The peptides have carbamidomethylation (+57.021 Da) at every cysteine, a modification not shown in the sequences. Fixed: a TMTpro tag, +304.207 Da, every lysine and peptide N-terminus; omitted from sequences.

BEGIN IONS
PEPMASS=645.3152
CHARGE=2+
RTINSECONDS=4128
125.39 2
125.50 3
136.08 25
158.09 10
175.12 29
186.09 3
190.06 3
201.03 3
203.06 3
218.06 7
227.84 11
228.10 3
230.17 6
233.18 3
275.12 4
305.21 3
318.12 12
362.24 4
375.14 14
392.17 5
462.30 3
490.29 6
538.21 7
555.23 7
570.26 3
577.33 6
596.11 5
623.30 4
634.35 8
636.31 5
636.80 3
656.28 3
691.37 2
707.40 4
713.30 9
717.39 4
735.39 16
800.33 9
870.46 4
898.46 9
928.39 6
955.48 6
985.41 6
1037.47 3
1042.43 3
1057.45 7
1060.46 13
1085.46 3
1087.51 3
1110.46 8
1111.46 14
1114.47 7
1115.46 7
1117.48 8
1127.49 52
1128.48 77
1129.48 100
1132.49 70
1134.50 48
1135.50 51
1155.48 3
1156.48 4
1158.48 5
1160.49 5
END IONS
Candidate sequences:
- GQSGTYGCR | 0.99
Cleavages seen: 8 of 8
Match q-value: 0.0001
Protein match: Basal cell adhesion molecule (BCAM, P50895)
Residues: 330-338
Taxon: Homo sapiens
Neutral mass: 1288.616 Da
Fragment ions:
136.08	immonium Y
158.09	y1-NH3
175.12	y1
305.21	cleaved tag
318.12	y2-NH3
362.24	b1
375.14	y3-NH3
392.17	y3
462.30	a2
490.29	b2
538.21	y4-NH3
555.23	y4
577.33	b3
634.35	b4
636.31	p-H2O++
636.80	p-NH3++
656.28	y5
707.40	a5
713.30	y6
717.39	b5-H2O
735.39	b5
800.33	y7
870.46	a6
898.46	b6
928.39	y8
955.48	b7

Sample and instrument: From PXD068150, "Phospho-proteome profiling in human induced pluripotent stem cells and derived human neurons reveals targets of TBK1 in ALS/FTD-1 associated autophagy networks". Organism of origin: Homo sapiens. Sample conditions: method: TMTpro 18-plex, Orbitrap HCD MS2. The protease here was trypsin. Dissociation method: HCD.